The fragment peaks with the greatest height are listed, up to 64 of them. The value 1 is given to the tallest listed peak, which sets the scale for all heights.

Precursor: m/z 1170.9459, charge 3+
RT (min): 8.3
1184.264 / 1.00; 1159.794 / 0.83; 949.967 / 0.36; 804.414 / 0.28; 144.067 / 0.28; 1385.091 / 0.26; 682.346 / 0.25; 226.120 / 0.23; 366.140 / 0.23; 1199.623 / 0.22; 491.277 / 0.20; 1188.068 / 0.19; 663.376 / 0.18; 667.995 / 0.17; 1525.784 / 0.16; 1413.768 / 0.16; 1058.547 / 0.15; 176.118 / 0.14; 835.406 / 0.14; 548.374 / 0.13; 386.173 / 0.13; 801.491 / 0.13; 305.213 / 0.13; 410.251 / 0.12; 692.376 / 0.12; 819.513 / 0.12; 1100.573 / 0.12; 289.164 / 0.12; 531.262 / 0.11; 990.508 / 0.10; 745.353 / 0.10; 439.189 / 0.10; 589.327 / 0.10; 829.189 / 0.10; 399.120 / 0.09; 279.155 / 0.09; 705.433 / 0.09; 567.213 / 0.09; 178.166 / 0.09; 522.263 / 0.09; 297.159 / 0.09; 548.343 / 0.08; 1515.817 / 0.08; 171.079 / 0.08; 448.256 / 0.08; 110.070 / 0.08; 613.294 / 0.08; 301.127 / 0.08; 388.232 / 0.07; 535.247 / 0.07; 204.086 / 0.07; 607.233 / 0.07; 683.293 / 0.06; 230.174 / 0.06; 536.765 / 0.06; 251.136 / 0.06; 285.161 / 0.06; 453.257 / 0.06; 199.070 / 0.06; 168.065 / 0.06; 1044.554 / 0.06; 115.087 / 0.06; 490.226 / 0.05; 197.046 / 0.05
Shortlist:
* (tmtpro)-DAQGQPQAVPVAGDENEVTVPGLDPDRK(tmtpro) (confidence 0.60)
Precursor neutral mass: 3509.816 Da
Labelled peaks: y4 = 819.513, y4²⁺ = 410.251, y17²⁺ = 1058.547, b2 = 491.277, b5 = 804.414, b8 = 1100.573, b9 = 1199.623, y3-NH3 = 705.433, y4-H2O = 801.491, tag ion = 305.213

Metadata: Sample: Homo sapiens. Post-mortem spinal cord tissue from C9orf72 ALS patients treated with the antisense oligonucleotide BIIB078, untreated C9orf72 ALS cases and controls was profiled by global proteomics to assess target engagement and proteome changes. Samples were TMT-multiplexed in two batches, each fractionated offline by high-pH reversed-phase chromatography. Sample conditions: run type: fraction series; material: spinal cord tissue; extract: high-pH reversed-phase peptide fraction; fraction: 54. The protease used was trypsin. Data were collected with HCD fragmentation on Orbitrap Astral.